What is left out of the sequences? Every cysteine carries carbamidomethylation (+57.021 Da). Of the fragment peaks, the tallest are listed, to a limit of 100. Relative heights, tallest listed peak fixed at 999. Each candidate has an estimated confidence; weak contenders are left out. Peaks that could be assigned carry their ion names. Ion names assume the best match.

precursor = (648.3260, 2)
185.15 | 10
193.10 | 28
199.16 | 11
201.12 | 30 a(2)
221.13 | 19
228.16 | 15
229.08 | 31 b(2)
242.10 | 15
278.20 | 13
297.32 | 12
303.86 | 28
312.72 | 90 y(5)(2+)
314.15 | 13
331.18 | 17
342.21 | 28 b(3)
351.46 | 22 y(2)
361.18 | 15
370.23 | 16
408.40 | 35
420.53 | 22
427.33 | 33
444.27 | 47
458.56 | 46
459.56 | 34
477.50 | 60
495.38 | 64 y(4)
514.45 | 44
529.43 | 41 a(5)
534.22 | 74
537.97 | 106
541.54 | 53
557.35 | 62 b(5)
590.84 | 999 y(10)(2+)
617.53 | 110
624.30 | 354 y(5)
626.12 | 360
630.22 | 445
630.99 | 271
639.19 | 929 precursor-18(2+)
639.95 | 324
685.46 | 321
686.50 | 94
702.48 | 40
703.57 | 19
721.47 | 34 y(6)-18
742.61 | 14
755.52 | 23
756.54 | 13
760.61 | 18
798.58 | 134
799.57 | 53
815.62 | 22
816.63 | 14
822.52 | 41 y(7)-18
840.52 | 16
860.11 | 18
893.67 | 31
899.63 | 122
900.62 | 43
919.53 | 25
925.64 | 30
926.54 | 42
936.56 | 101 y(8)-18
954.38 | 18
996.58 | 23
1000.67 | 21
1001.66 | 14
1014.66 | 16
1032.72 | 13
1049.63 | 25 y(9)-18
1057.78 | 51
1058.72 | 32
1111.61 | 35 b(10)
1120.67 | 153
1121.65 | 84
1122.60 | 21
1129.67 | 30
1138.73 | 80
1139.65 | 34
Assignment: DLINTDEGSR[+10.0083]R[+10.0083]
Probability: 0.99
Next best: nothing close
Modified residues: a heavy SILAC label on R10 and a heavy SILAC label on R11; Elemental formula: C38[13C]12H86N10[15N]8O21; Theoretical neutral mass: 1294.6380 Da; Precursor error: -0.4 ppm; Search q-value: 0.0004; Organism: Staphylococcus aureus; Measured neutral mass: 1294.637 Da; Order not fixed by the main ion series: N4-T5, G8-S9

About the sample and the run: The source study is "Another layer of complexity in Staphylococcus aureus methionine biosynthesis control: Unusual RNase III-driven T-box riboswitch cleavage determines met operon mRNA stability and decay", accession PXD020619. The specimen is from Staphylococcus aureus subsp. aureus str. Newman. Recorded for this sample: strain: Newman; material: cells; medium: chemically defined medium without methionine; treatment: methionine addition after methionine deprivation; dose: 10 mM methionine. Cleavage enzyme: trypsin. The fragment scans are low resolution (about ±0.5 m/z).